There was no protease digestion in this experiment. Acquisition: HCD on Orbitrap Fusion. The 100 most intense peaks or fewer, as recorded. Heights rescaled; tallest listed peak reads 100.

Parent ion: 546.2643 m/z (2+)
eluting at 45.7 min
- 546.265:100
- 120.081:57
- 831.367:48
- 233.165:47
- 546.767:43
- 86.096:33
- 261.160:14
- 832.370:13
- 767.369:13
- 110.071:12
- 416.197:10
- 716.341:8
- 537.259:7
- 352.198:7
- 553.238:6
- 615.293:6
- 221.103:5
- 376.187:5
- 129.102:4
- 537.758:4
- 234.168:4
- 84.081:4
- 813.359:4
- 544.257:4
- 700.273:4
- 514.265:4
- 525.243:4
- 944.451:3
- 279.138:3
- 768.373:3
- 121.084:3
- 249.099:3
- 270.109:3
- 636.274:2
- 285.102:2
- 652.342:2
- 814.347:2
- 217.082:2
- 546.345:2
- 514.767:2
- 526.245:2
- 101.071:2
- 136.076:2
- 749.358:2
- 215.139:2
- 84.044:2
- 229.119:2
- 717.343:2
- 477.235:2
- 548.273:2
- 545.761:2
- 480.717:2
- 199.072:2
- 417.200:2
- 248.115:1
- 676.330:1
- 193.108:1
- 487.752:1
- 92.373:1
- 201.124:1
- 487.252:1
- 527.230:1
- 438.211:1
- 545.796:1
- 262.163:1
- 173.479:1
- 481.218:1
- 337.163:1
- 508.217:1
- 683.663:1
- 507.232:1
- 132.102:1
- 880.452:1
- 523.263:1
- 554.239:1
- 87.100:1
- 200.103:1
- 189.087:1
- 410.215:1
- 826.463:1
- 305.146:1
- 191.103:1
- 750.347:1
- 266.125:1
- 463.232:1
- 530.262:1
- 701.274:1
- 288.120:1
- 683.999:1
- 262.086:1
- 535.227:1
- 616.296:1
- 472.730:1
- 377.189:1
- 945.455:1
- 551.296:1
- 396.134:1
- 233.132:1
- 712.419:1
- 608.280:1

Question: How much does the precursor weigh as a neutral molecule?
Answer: The expression (m/z − 1.00728) × 2 evaluates to 1090.514 Da.

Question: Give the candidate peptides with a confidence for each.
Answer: FIDTAQHM[+15.9949]L
Confidence in the match: 99%

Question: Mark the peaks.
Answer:
y1	132.102
y2	279.138
y3	416.197
y4	544.257
y5	615.293
y6	716.341
y7	831.367
y8	944.451
y8^2	472.730
b2	261.160
b3	376.187
b4	477.235
b5	548.273
b6	676.330
b8^2	480.717
y2-64	215.139
y3-64	352.198
y4-18	526.245
y4-17	527.230
y5-64	551.296
y6-64	652.342
y7-64	767.369
y7-18	813.359
y7-17	814.347
y8-64	880.452
b5-18	530.262
a2	233.165
parent-64^2	514.265
parent-18^2	537.259
parent^2	546.265
internal-DT-28	189.087
internal-DT-18	199.072
internal-AQ	200.103
internal-ID-28	201.124
internal-DT	217.082
internal-ID	229.119
internal-QH	266.125
internal-DTA-18	270.109
internal-HM[+15.9949]	285.102
internal-DTA	288.120
internal-AQH	337.163
internal-TAQH	438.211
imm(Q-17)	84.044
imm(L/I)	86.096
imm(Q)	101.071
imm(H)	110.071
imm(F)	120.081
imm(L/I)+i	87.100
imm(F)+i	121.084
a2+i	234.168
b2+i	262.163
b3+i	377.189
y3+i	417.200
b8^2+i	481.218
parent-64^2+i	514.767
parent-18^2+i	537.758
parent^2+i	546.767
y5+i	616.296
y6+i	717.343
y7-64+i	768.373
y7+i	832.370
y8+i	945.455

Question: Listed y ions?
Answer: y1, y2, y3, y4, y5, y6, y7 and y8.